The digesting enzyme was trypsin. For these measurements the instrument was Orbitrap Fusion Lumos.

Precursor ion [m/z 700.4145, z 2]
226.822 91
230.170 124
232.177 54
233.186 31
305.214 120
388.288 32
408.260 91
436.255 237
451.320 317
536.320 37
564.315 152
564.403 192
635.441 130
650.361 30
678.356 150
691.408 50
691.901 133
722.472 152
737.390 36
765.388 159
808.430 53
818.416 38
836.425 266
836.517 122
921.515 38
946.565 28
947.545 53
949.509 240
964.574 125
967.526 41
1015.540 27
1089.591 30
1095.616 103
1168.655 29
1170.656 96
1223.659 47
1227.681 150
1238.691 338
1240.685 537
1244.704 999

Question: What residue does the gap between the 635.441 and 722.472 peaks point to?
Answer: The two peaks differ by 87.031; this matches serine (S), residue mass 87.032.

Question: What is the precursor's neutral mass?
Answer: Mass (neutral) 1398.814 Da, computed as (m/z − 1.00728) × 2.

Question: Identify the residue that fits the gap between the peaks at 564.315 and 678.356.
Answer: It works out to 114.041, which fits asparagine (N) (residue mass 114.043).

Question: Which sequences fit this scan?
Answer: (tmtpro)-MQNSALK(tmtpro)
Confidence in the match: very strong, 99%

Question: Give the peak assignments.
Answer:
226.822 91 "unknown"
230.170 124 "unknown"
232.177 54 "unknown"
233.186 31 "unknown"
305.214 120 "tag ion"
388.288 32 "unknown"
408.260 91 "a(1)"
436.255 237 "b(1)"
451.320 317 "y(1)"
536.320 37 "a(2)"
564.315 152 "b(2)"
564.403 192 "y(2)"
635.441 130 "y(3)"
650.361 30 "a(3)"
678.356 150 "b(3)"
691.408 50 "parent-H2O++"
691.901 133 "parent-NH3++"
722.472 152 "y(4)"
737.390 36 "a(4)"
765.388 159 "b(4)"
808.430 53 "a(5)"
818.416 38 "b(5)-H2O"
836.425 266 "b(5)"
836.517 122 "y(5)"
921.515 38 "a(6)"
946.565 28 "y(6)-H2O"
947.545 53 "y(6)-NH3"
949.509 240 "b(6)"
964.574 125 "y(6)"
967.526 41 "unknown"
1015.540 27 "unknown"
1089.591 30 "unknown"
1095.616 103 "unknown"
1168.655 29 "unknown"
1170.656 96 "unknown"
1223.659 47 "unknown"
1227.681 150 "unknown"
1238.691 338 "unknown"
1240.685 537 "unknown"
1244.704 999 "unknown"

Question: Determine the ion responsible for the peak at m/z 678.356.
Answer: mz=678.356; ion=b(3); description=the first 3 residues (MQN), charge 1+

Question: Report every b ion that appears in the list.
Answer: b1, b2, b3, b4, b5 and b6.

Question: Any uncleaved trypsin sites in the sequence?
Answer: None.